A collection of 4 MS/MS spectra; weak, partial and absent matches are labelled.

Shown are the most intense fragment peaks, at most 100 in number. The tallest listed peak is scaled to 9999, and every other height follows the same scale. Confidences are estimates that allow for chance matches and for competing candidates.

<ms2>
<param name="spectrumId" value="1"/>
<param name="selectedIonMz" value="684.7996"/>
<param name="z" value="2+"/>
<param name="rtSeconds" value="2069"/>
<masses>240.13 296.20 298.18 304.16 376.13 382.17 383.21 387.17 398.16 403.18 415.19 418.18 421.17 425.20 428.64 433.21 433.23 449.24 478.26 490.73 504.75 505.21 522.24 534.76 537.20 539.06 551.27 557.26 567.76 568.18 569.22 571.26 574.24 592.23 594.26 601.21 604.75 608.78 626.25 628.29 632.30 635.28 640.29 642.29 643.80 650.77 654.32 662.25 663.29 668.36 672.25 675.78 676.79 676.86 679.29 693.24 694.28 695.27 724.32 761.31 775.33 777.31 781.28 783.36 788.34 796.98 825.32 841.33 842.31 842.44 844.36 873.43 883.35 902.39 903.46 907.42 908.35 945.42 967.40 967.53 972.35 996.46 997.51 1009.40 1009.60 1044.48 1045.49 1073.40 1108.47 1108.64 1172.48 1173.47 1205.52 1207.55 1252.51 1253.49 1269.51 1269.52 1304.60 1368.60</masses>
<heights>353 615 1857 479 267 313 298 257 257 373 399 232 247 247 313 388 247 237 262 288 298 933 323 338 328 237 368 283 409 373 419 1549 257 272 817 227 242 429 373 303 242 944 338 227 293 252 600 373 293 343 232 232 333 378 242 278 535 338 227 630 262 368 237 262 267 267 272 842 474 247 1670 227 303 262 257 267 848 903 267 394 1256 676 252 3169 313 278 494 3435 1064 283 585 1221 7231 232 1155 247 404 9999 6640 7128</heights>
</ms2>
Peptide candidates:
1. VPVTMM[Oxidation]NM[Oxidation]EER, probability 0.80
2. VPVTM[Oxidation]MNM[Oxidation]EER, probability 0.15
Protein match: Thyroxine-binding globulin (LOC116062600, A0A8D0A8G9)
Annotation, assuming the first:
- 296.20: b3
- 298.18: int(PVT)
- 304.16: y2
- 415.19: y3-H2O
- 421.17: y6 2+
- 433.21: y3
- 505.21: y8-CH4SO 2+
- 537.20: y8 2+
- 626.25: y10-H2O 2+
- 675.78: parent-H2O 2+
- 694.28: y5
- 841.33: y6
- 972.35: y7
- 1073.40: y8
- 1108.47: y9-CH4SO
- 1172.48: y9
- 1252.51: y10-NH3
- 1269.52: y10
- 1368.60: parent

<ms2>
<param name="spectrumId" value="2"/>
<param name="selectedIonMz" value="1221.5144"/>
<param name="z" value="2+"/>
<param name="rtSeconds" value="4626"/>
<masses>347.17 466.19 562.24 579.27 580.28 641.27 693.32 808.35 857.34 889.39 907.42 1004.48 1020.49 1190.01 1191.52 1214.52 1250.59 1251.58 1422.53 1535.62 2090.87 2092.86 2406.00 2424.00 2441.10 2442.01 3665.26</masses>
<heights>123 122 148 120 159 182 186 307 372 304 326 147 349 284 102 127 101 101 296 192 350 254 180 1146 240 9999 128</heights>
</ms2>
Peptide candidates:
1. TSYNLNDVLTEM[Oxidation]GMTDM[Oxidation]FGDR, probability 0.55
2. TSYNLNDVLTEMGM[Oxidation]TDM[Oxidation]FGDR, probability 0.40
Protein match: Thyroxine-binding globulin (LOC116062600, A0A8D0A8G9)
Annotation, assuming the first:
- 347.17: y3
- 466.19: b4
- 562.24: b5-NH3
- 579.27: b5
- 641.27: y5
- 693.32: b6
- 808.35: b7
- 857.34: y7
- 889.39: b8-H2O
- 907.42: b8
- 1020.49: b9
- 1250.59: b11
- 1251.58: b11 isotope
- 1422.53: y12
- 1535.62: y13
- 2090.87: y18
- 2442.01: parent

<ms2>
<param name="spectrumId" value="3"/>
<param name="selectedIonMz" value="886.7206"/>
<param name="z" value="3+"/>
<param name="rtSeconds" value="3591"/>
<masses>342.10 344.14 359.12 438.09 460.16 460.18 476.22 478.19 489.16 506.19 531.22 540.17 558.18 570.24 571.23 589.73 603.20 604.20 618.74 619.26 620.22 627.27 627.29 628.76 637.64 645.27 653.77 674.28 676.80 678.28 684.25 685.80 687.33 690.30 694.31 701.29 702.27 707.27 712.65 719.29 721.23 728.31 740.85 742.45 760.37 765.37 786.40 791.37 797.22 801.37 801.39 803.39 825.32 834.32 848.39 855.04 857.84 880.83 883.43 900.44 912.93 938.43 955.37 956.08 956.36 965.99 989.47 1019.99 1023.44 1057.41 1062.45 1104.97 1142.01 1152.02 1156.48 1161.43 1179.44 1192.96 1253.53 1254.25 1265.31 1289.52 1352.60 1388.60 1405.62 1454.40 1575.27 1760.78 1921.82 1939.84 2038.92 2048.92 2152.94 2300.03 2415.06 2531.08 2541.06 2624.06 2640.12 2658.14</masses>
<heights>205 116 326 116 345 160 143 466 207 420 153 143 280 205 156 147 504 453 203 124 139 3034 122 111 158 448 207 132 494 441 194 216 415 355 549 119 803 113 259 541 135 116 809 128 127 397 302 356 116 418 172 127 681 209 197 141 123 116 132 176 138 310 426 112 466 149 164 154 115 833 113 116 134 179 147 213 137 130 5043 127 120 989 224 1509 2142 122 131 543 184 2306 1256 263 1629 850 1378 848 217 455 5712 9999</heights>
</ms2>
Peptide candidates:
1. QDDFNVDENTKVPVTMM[Oxidation]NMEER, probability 0.95
Elemental formula: C108H172N30O42S3; Share of listed intensity explained: 70%; Protein match: Thyroxine-binding globulin (LOC116062600, A0A8D0A8G9)
Annotation:
- 342.10: b3-NH3
- 344.14: int(VDE)
- 359.12: b3
- 478.19: a4
- 489.16: b4-NH3
- 506.19: b4
- 603.20: b5-NH3
- 620.22: b5
- 627.27: y10 2+
- 645.27: b11-NH3 2+
- 653.77: b11 2+
- 676.80: y11 2+
- 678.28: y5
- 694.31: b12-H2O 2+
- 701.29: b6-H2O
- 702.27: b6-NH3
- 719.29: b6
- 740.85: y12 2+
- 791.37: y13 2+
- 801.37: b14 2+
- 825.32: y6
- 834.32: b7
- 848.39: y14 2+
- 912.93: y15 2+
- 956.36: y7
- 1057.41: y8
- 1104.97: b19-NH3 2+
- 1142.01: y19-NH3 2+
- 1156.48: y9
- 1161.43: b10-NH3
- 1253.53: y10
- 1289.52: b11-NH3
- 1352.60: y11
- 1388.60: b12-NH3
- 1405.62: b12
- 1921.82: y16-H2O
- 1939.84: y16
- 2038.92: y17
- 2152.94: y18
- 2300.03: y19
- 2415.06: y20
- 2658.14: parent

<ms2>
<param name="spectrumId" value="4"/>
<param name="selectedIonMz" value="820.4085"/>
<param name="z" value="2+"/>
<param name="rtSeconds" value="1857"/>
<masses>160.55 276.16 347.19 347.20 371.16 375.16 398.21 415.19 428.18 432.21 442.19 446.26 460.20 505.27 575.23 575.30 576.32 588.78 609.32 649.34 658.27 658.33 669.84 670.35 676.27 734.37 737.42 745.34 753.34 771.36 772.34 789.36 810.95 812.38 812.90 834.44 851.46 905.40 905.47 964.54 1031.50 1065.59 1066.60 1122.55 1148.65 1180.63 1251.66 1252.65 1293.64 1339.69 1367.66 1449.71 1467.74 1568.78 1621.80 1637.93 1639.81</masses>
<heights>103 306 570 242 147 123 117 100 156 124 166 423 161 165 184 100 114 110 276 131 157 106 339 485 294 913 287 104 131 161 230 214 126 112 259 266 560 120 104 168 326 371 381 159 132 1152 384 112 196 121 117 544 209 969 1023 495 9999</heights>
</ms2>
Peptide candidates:
1. ATESADTINKYVAEK, probability 0.99
Elemental formula: C70H114N18O27; Share of listed intensity explained: 80%; Protein match: Thyroxine-binding globulin (LOC116062600, A0A8D0A8G9)
Annotation:
- 276.16: y2
- 347.19: y3
- 371.16: b4-H2O
- 432.21: a5
- 442.19: b5-H2O
- 446.26: y4
- 460.20: b5
- 505.27: int(NKYV)
- 575.23: b6
- 588.78: b11-H2O 2+
- 609.32: y5
- 658.27: b7-H2O
- 669.84: y12 2+
- 670.35: y12 2+ isotope
- 676.27: b7
- 734.37: y13 2+
- 737.42: y6
- 771.36: b8-H2O
- 789.36: b8
- 834.44: y7-NH3
- 851.46: y7
- 964.54: y8
- 1031.50: b10
- 1065.59: y9
- 1180.63: y10
- 1251.66: y11
- 1293.64: b12
- 1449.71: y13-H2O
- 1467.74: y13
- 1568.78: y14
- 1639.81: parent

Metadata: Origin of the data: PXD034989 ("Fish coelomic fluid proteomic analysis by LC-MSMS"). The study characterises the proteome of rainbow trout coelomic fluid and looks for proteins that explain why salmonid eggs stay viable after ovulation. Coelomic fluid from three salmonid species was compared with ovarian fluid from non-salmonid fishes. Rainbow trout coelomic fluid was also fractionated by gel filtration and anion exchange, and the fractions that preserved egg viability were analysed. Proteins were proteolysed with trypsin. Instrument of acquisition: timsTOF Pro.